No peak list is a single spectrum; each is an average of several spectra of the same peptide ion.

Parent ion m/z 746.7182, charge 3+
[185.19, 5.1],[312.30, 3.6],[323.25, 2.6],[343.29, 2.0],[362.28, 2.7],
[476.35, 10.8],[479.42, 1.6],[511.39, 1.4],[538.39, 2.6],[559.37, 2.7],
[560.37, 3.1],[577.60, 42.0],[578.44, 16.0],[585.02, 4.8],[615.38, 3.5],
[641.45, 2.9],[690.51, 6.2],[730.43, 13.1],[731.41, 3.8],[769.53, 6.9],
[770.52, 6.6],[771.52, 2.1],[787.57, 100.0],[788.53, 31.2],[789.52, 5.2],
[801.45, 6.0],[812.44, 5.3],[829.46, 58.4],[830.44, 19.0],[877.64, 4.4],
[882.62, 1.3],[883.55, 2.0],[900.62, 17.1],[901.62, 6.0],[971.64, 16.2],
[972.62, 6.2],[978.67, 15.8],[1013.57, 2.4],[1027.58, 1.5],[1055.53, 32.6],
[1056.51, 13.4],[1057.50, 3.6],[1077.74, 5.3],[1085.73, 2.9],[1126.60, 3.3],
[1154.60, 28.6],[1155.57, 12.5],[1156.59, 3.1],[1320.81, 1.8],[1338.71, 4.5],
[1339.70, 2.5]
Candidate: ANHEYDVPEVIALPITGGNTK
Confidence in the match: 0.99
Monoisotopic mass: 2237.1328 Da
Share of listed intensity explained: 80%
Backbone bonds with an ion: 12 of 20
Order not fixed by the main ion series: A1-H3, E4-Y5, P8-E9, I15-T16, N19-K21
Ion assignments:
m/z 323.25: b3
m/z 362.28: y3
m/z 476.35: y5
m/z 559.37: y6-H2O
m/z 560.37: y6-NH3
m/z 577.60: b10++ or y6
m/z 615.38: b5
m/z 690.51: y7
m/z 730.43: b6
m/z 731.41: b6 13C
m/z 769.53: y8-H2O
m/z 787.57: y8
m/z 788.53: y8 13C
m/z 801.45: a7
m/z 829.46: b7
m/z 830.44: b7 13C
m/z 883.55: y9-NH3
m/z 900.62: y9
m/z 971.64: y10
m/z 972.62: y10 13C
m/z 1055.53: b9
m/z 1056.51: b9 13C
m/z 1154.60: b10
m/z 1155.57: b10 13C
m/z 1338.71: b12
m/z 1339.70: b12 13C

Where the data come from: Sample from Zea mays. The fragmentation method was HCD. Fragment m/z values are accurate only to about 0.5.